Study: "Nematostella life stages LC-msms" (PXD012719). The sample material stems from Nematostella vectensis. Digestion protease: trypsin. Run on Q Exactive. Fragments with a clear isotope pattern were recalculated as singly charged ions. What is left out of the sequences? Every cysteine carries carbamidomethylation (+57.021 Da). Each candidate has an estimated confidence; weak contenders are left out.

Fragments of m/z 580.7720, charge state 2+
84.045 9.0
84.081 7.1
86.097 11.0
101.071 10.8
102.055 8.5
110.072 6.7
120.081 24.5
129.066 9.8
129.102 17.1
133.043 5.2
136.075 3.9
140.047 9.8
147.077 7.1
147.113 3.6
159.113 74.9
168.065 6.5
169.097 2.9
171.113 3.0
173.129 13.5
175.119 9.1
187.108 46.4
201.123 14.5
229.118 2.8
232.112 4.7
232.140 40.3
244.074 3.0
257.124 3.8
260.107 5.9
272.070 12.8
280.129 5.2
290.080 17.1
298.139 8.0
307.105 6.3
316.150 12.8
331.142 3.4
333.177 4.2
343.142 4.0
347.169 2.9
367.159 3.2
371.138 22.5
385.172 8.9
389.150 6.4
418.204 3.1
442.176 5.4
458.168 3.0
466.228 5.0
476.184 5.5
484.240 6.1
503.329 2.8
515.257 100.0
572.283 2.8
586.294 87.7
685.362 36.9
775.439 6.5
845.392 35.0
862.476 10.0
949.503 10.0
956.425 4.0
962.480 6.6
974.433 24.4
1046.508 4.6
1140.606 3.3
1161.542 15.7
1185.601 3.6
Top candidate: SVECVAPADGR
Confidence in the match: 99%
Mods: only the fixed ones; Formula: C46H77N15O18S; Share of listed intensity explained: 71%; Bonds covered: 9 of 10
Peak assignments: y(1) +R at 175.12; y(2) +G at 232.14; y(3) +D at 347.17; y(4) +A at 418.20; y(5) +P at 515.26; y(6) +A at 586.29; y(7) +V at 685.36; y(8) +C at 845.39; y(9) +E at 974.43; b(2) +SV at 187.11; b(3) +E at 316.15; b(4) +C at 476.18; y(9)-H2O at 956.43; b(2)-H2O at 169.10; b(3)-H2O at 298.14; b(4)-H2O at 458.17; a(2) at 159.11; internal VA at 171.11; internal VE-CO at 201.12; internal VE at 229.12; internal CV-CO at 232.11; internal CV at 260.11; internal EC-H2O at 272.07; internal EC at 290.08; internal CVA at 331.14; internal VEC-H2O at 371.14; internal VEC at 389.15; imm(E-H2O) at 84.05; imm(E) at 102.06; imm(C(cam)) at 133.04